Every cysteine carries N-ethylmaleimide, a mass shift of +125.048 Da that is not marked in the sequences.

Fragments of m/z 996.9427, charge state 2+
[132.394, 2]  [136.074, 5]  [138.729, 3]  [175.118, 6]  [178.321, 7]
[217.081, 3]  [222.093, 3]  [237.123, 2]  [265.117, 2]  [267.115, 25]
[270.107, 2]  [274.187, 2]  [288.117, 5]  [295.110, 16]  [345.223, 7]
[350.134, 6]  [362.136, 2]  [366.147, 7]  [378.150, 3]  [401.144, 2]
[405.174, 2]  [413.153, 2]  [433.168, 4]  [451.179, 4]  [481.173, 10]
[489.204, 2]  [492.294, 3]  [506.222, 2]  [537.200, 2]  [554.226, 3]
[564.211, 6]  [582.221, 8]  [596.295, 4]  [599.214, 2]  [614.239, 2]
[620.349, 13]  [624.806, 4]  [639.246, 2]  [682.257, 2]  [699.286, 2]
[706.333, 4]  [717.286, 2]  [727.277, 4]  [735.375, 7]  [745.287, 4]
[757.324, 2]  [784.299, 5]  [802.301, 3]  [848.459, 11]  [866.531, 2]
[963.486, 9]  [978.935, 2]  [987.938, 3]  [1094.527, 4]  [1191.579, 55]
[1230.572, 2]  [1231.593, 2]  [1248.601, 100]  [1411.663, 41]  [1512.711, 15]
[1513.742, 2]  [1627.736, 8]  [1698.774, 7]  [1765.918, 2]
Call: MYADTYGPMDLDQFAVR (confidence 0.99)
Modified residues: none
Formula: C88H129N21O28S2
Mass error: -2.5 ppm
Share of listed intensity explained: 88%
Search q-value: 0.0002
Measured neutral mass: 1991.871 Da
What each peak is:
mz,ion
136.07,immonium Y
175.12,y1
217.08,internal-DT
237.12,internal-TY-CO
265.12,internal-TY
267.12,a2
270.11,internal-ADT-H2O
274.19,y2
288.12,internal-ADT
295.11,b2
345.22,y3
350.13,internal-YAD
366.15,b3
451.18,internal-YADT
481.17,b4
492.29,y4
554.23,a5
564.21,b5-H2O
582.22,b5
596.30,y10^2
620.35,y5
624.81,y11^2
706.33,y12^2
717.29,a6
727.28,b6-H2O
735.38,y6
745.29,b6
784.30,b7-H2O
802.30,b7
848.46,y7
963.49,y8
987.94,prec-H2O^2
1094.53,y9
1191.58,y10
1248.60,y11
1411.66,y12
1512.71,y13
1627.74,y14
1698.77,y15

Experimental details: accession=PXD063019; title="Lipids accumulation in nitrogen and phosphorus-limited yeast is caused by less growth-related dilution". Species in the dataset: Yarrowia lipolytica and Rhodotorula toruloides. Sample conditions: strain: IFO0880; material: cells; method: label-free data-dependent acquisition, Orbitrap Fusion Lumos. Proteins were digested with trypsin. The spectra were recorded with HCD fragmentation.